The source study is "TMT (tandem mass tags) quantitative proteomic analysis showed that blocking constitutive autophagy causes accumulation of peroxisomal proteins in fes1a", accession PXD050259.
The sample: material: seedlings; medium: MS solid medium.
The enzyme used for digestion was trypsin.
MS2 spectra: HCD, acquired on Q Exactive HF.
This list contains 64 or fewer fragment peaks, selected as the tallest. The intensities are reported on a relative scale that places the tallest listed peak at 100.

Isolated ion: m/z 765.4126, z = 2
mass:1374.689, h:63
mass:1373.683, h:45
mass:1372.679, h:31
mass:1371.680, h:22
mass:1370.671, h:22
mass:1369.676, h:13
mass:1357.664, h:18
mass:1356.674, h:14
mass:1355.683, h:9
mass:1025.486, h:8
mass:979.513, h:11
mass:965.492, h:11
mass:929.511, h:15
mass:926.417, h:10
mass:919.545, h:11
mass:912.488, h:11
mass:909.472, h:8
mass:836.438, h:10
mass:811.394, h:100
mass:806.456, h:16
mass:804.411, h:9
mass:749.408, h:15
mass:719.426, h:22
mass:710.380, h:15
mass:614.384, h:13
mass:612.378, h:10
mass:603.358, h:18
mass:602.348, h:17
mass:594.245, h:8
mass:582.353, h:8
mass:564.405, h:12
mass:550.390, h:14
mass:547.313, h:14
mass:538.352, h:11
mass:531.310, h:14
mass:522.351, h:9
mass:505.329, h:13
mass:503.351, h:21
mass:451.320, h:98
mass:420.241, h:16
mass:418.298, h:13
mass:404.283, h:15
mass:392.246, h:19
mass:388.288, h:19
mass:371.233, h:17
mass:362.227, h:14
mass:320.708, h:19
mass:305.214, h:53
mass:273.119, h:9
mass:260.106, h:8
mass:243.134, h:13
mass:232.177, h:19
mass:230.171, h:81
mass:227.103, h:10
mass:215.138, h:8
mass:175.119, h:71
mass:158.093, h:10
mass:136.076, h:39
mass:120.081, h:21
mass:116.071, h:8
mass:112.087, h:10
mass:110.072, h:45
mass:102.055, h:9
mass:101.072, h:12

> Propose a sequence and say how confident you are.
(tmtpro)-SLVDSLYGTDR
ID confidence: 99%

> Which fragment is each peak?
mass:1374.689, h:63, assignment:?
mass:1373.683, h:45, assignment:?
mass:1372.679, h:31, assignment:?
mass:1371.680, h:22, assignment:?
mass:1370.671, h:22, assignment:?
mass:1369.676, h:13, assignment:?
mass:1357.664, h:18, assignment:?
mass:1356.674, h:14, assignment:?
mass:1355.683, h:9, assignment:?
mass:1025.486, h:8, assignment:y9
mass:979.513, h:11, assignment:?
mass:965.492, h:11, assignment:?
mass:929.511, h:15, assignment:?
mass:926.417, h:10, assignment:y8
mass:919.545, h:11, assignment:b6
mass:912.488, h:11, assignment:?
mass:909.472, h:8, assignment:?
mass:836.438, h:10, assignment:?
mass:811.394, h:100, assignment:y7
mass:806.456, h:16, assignment:b5
mass:804.411, h:9, assignment:?
mass:749.408, h:15, assignment:?
mass:719.426, h:22, assignment:b4
mass:710.380, h:15, assignment:?
mass:614.384, h:13, assignment:?
mass:612.378, h:10, assignment:?
mass:603.358, h:18, assignment:?
mass:602.348, h:17, assignment:?
mass:594.245, h:8, assignment:y5-NH3
mass:582.353, h:8, assignment:?
mass:564.405, h:12, assignment:?
mass:550.390, h:14, assignment:?
mass:547.313, h:14, assignment:?
mass:538.352, h:11, assignment:?
mass:531.310, h:14, assignment:?
mass:522.351, h:9, assignment:?
mass:505.329, h:13, assignment:b2
mass:503.351, h:21, assignment:?
mass:451.320, h:98, assignment:?
mass:420.241, h:16, assignment:?
mass:418.298, h:13, assignment:?
mass:404.283, h:15, assignment:?
mass:392.246, h:19, assignment:b1
mass:388.288, h:19, assignment:?
mass:371.233, h:17, assignment:?
mass:362.227, h:14, assignment:?
mass:320.708, h:19, assignment:?
mass:305.214, h:53, assignment:tag ion
mass:273.119, h:9, assignment:y2-NH3
mass:260.106, h:8, assignment:?
mass:243.134, h:13, assignment:?
mass:232.177, h:19, assignment:?
mass:230.171, h:81, assignment:?
mass:227.103, h:10, assignment:?
mass:215.138, h:8, assignment:?
mass:175.119, h:71, assignment:y1
mass:158.093, h:10, assignment:y1-NH3
mass:136.076, h:39, assignment:imm(Y)
mass:120.081, h:21, assignment:?
mass:116.071, h:8, assignment:?
mass:112.087, h:10, assignment:imm(R-NH3)
mass:110.072, h:45, assignment:?
mass:102.055, h:9, assignment:?
mass:101.072, h:12, assignment:?